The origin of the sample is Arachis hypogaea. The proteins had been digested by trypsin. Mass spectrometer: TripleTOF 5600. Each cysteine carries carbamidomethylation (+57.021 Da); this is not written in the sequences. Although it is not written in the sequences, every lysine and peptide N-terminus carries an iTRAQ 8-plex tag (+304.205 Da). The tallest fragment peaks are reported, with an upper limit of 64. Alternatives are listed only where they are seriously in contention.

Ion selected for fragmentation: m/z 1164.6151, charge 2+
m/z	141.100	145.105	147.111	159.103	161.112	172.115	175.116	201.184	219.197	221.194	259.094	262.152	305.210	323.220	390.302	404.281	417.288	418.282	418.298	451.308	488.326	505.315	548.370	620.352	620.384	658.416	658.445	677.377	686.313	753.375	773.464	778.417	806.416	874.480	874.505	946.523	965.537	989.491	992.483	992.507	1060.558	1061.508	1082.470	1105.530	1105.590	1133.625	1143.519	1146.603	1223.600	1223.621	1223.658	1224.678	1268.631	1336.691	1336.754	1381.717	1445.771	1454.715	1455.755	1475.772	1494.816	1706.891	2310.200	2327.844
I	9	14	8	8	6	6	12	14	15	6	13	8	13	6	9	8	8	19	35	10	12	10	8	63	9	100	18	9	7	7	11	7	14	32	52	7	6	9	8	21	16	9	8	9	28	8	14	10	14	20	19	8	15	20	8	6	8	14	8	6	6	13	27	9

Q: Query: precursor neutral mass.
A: With 1.00728 as the proton mass, (m/z − 1.00728) × 2 = 2327.216 Da.

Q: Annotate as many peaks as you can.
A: y1 = 175.116; y2 = 262.152; tag ion = 305.210; a1 = 390.302; b1 = 418.298; y4 = 488.326; b3 = 620.352; y6 = 658.416; b4 = 677.377; y13-NH3++ = 753.375; y7 = 773.464; b5 = 806.416; y8 = 874.505; b6 = 992.507; y10 = 1060.558; b7 = 1105.590; y11 = 1223.621; b8 = 1268.631; y12 = 1336.691; b10 = 1454.715

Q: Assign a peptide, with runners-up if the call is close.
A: ISDGEWLYADTDGILISR
Probability correct: 99%